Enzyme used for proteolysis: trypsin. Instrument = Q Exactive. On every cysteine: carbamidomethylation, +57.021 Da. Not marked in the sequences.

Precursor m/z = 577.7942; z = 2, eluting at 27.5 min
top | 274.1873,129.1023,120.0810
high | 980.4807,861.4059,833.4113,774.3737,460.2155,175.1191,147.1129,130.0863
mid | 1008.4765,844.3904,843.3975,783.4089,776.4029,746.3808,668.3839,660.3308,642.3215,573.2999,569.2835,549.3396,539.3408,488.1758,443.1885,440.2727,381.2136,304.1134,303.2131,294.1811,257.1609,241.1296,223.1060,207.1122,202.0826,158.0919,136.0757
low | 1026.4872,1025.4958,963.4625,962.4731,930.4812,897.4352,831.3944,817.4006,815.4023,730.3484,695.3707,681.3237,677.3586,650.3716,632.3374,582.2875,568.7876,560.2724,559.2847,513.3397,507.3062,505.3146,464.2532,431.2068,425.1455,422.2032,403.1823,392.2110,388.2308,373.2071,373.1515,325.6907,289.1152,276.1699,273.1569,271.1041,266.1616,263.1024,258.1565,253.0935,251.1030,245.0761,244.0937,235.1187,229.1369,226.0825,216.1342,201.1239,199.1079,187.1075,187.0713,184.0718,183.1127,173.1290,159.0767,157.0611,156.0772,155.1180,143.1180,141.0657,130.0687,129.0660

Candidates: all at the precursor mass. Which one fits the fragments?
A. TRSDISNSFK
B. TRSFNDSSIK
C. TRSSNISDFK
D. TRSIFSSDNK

Choice A (TRSDISNSFK).

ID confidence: 0.99
What each peak is: 147.1129 (y1+), 294.1811 (y2+), 381.2136 (y3+), 582.2875 (y5+), 695.3707 (y6+), 897.4352 (y8+), 258.1565 (b2+), 460.2155 (b4+), 573.2999 (b5+), 660.3308 (b6+), 774.3737 (b7+), 861.4059 (b8+), 431.2068 (b8++), 1008.4765 (b9+), 129.1023 (y1-H2O+), 130.0863 (y1-NH3+), 276.1699 (y2-H2O+), 677.3586 (y6-H2O+), 241.1296 (b2-NH3+), 443.1885 (b4-NH3+), 642.3215 (b6-H2O+), 843.3975 (b8-H2O+), 422.2032 (b8-H2O++), 632.3374 (a6+), 746.3808 (a7+), 833.4113 (a8+), 980.4807 (a9+), 568.7876 (precursor-H2O++), 569.2835 (precursor-NH3++), 173.1290 (internal IS-CO), 183.1127 (internal IS-H2O), 184.0718 (internal SN-H2O), 201.1239 (internal IS), 202.0826 (internal SN), 271.1041 (internal SNS-H2O), 289.1152 (internal SNS), 403.1823 (internal SDIS), 120.0810 (imm F)